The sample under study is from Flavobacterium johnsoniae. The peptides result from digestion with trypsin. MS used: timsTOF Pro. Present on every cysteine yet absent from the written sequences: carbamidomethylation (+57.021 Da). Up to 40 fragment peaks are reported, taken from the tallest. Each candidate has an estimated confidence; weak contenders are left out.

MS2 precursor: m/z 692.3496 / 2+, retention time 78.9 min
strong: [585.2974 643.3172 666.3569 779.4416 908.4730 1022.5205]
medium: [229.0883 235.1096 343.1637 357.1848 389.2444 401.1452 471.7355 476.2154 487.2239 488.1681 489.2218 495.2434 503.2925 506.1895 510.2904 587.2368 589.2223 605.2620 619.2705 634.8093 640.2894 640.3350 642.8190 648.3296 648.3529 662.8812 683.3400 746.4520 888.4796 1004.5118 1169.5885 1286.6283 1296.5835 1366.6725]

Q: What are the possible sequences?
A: VDFNELYNGGKK
P(correct): 99%
Also possible: none found

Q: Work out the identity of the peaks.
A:
mz,ion
357.18,internal-NGGK
389.24,y4
476.22,b4
503.29,y5
506.19,internal-DFNE
585.30,y10++
587.24,b5-H2O
605.26,b5
642.82,y11++
666.36,y6
683.34,prec-H2O++
779.44,y7
908.47,y8
1004.51,y9-H2O
1022.52,y9
1169.59,y10

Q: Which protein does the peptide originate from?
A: Large ribosomal subunit protein bL17 (rplQ, A5FN14), residues 116 to 127.

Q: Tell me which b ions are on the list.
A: b4 and b5.